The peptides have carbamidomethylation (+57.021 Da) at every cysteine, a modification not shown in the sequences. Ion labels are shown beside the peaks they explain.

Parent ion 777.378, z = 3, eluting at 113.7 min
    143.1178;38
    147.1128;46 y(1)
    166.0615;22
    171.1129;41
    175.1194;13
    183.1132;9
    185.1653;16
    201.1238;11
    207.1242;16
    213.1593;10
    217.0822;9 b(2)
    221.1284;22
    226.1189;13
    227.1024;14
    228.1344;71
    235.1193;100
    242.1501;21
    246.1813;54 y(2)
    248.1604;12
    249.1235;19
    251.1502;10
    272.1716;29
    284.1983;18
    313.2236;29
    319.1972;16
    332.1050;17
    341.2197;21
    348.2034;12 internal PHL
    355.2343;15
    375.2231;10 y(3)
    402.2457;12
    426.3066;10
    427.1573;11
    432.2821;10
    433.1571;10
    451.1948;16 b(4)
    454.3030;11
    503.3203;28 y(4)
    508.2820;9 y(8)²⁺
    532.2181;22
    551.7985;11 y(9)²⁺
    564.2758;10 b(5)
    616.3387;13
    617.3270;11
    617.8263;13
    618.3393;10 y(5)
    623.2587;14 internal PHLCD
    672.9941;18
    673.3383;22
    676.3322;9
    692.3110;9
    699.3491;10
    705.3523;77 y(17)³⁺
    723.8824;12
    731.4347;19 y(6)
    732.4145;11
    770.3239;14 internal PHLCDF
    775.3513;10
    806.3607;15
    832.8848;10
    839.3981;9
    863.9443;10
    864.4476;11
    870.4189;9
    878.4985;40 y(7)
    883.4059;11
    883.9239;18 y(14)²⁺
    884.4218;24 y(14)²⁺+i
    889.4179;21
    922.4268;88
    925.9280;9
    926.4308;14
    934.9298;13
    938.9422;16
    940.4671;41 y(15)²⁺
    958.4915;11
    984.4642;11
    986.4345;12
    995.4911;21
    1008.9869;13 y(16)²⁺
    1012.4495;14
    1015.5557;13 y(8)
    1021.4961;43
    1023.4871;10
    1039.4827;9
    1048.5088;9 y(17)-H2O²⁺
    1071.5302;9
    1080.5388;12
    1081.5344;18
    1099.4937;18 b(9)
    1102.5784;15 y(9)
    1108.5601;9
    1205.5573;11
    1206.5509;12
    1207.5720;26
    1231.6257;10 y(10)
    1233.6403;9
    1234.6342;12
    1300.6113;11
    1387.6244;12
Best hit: TDPHLCDFLESHFLDKEVK
Confidence in the match: firm
Molecular formula: C104H156N26O33S | Intensity explained: 29% | Backbone bonds with an ion: 14 of 18 | Precursor neutral mass: 2329.112 Da | Residues whose order the peaks leave open: T1-D2, C6-L9

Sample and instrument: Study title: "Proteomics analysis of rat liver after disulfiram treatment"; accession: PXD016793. Derived from Rattus norvegicus. Sample details: strain: Sprague-Dawley; material: liver; treatment: none (standard diet alone); dose: 0 mg/kg body weight; medium: standard diet; time: 12 weeks. The digestion used trypsin. Fragment spectra were generated by HCD and measured on Q Exactive.